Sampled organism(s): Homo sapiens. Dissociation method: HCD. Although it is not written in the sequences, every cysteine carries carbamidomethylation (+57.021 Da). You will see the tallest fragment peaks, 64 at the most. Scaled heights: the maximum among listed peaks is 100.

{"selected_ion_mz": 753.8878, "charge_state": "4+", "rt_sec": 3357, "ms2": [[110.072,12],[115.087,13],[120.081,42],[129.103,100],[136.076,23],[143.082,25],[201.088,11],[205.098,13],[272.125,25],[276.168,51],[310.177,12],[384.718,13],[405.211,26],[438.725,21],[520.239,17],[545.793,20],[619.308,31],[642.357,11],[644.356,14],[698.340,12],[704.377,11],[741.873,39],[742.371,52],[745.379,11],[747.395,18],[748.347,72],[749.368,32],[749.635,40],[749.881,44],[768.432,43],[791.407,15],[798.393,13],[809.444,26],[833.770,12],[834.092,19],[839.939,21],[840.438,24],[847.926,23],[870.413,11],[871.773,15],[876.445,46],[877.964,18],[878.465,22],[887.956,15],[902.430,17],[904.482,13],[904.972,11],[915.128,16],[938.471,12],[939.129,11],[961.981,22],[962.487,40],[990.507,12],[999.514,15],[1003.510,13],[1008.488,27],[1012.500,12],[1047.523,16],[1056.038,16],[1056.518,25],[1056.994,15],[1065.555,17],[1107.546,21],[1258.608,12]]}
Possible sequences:
  KAAELEMELNEHSLVIDTLKEVDETR	99%
Modifications: none | Formula: C128H214N34O47S | Theoretical neutral mass: 3011.5121 Da | Precursor error: +3.3 ppm | Matched intensity: 57% | Cleavages seen: 20 of 25 | Protein match: Prefoldin subunit 2 (PFDN2, Q9UHV9) | Position in protein: 43-68 | Stretches of unproven order: K1-A2, A3-E4, N10-E11, S13-L14, T25-R26
Marked peaks:
- 276.168: y2
- 405.211: y3
- 520.239: y4
- 619.308: y5
- 748.347: y6
- 876.445: y7
- 438.725: y7^2
- 545.793: y9^2
- 809.444: y14^2
- 877.964: y15^2
- 999.514: y17^2
- 1056.038: y18^2
- 704.377: y18^3
- 747.395: y19^3
- 834.092: y21^3
- 871.773: y22^3
- 938.471: y24^3
- 642.357: b6
- 902.430: b8
- 1258.608: b11
- 698.340: b12^2
- 798.393: b14^2
- 847.926: b15^2
- 904.482: b16^2
- 961.981: b17^2
- 1012.500: b18^2
- 990.507: y17-H2O^2
- 1047.523: y18-NH3^2
- 1003.510: b18-H2O^2
- 749.635: p-NH3^4
- 115.087: internal-AA-CO
- 143.082: internal-AA
- 201.088: internal-AE
- 272.125: internal-AAE
- 110.072: imm(H)
- 749.881: p-NH3^4+i
- 878.465: y15^2+i
- 962.487: b17^2+i